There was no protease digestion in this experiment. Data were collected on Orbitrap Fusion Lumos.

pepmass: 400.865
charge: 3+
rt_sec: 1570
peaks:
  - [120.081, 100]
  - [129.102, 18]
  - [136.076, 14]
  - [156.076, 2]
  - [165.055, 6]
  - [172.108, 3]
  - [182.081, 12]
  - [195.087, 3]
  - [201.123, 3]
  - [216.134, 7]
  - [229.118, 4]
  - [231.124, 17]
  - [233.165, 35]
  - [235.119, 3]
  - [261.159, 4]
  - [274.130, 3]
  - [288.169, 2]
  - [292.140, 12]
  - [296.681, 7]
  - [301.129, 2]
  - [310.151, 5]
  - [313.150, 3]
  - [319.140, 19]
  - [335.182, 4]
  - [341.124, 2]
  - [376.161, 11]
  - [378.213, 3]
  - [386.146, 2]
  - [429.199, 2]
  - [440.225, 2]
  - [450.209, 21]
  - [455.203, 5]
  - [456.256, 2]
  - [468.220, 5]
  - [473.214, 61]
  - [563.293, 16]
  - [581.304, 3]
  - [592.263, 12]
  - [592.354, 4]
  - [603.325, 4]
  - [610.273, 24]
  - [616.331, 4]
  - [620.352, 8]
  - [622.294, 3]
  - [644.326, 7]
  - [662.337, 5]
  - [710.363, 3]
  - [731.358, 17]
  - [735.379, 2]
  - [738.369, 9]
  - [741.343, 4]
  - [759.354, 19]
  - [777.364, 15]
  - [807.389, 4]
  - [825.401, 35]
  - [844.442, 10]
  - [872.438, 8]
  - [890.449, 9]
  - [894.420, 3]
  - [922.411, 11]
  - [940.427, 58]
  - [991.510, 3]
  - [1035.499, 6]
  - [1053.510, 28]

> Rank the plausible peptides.
#1 FLDSKHPGHY: 0.99

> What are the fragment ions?
120.081,imm F
136.076,imm Y
182.081,y1
195.087,internal GH
201.123,internal LD-CO
216.134,internal SK
229.118,internal LD
233.165,a2
235.119,internal HP
261.159,b2
292.140,internal HPG
301.129,y2-H2O
319.140,y2
376.161,y3
429.199,internal HPGH
455.203,y4-H2O
468.220,internal DSKH
473.214,y4
610.273,y5
710.363,b6-H2O
738.369,y6
807.389,y7-H2O
825.401,y7
922.411,y8-H2O
940.427,y8
1035.499,y9-H2O
1053.510,y9

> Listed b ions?
b2.